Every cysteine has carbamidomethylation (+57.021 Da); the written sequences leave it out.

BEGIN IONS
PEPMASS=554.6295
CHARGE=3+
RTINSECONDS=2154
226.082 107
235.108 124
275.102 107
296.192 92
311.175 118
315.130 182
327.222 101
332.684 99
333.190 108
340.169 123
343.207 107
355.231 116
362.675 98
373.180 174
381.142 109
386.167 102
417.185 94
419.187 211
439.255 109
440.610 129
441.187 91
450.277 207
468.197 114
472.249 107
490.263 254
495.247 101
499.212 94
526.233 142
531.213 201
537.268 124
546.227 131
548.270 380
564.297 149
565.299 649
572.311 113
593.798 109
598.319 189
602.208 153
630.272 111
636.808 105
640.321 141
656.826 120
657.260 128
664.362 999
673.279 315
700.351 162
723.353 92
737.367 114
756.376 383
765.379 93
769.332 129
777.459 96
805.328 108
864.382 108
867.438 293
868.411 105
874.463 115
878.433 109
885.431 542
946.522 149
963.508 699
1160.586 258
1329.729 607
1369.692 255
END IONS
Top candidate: VIAANETGEIVN[Deamidated]GFVK
Reliability: 0.90
Formula: C74H120N18O25 | Calculated mass: 1660.8672 Da | Precursor error: -0.3 ppm | Matched intensity: 42% | Stretches of unproven order: V1-A4, N5-E6, G13-K16
Assignments: 315.130 (int. ANE) | 332.684 (y6++) | 355.231 (b4) | 386.167 (int. AANE) | 450.277 (y4) | 548.270 (y5-NH3) | 565.299 (y5) | 598.319 (b6) | 664.362 (y6) | 756.376 (b8) | 777.459 (y7) | 867.438 (b9-H2O) | 868.411 (b9-NH3) | 885.431 (b9) | 963.508 (y9)

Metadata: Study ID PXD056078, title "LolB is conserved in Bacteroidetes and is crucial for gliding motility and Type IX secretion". Sampled organism(s): Flavobacterium johnsoniae. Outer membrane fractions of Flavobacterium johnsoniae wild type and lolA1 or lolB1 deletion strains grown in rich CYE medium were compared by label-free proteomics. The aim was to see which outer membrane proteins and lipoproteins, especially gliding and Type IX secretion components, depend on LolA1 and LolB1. Proteins were digested with trypsin. Spectra were acquired on timsTOF Pro.